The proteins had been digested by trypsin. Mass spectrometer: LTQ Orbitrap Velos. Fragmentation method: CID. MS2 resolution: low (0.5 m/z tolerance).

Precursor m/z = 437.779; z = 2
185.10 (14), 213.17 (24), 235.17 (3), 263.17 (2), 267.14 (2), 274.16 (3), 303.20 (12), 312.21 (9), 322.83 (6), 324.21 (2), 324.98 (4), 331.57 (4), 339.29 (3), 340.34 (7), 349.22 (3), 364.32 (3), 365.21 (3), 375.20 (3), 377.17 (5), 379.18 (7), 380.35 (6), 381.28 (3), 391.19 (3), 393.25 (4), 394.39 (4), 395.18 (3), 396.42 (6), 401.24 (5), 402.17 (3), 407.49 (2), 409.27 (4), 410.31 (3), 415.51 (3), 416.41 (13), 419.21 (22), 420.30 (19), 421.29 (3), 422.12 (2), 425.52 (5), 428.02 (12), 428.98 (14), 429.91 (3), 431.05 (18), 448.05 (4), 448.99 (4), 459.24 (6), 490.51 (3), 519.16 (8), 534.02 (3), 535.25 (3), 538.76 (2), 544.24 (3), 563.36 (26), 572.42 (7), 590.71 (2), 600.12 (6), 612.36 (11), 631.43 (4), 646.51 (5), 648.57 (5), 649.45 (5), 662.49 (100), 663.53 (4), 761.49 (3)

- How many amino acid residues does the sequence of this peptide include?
  Peptide length = 8 residues.

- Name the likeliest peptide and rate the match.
  * IVVFIGAR, almost certain

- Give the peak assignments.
  a2 185.10
b2 213.17
y3 303.20
b3 312.21
y4 416.41
parent-18^2+ 428.98
b4 459.24
y5 563.36
b5 572.42
y6 662.49
y6 M+1 663.53
y7 761.49

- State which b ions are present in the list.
  b2, b3, b4 and b5.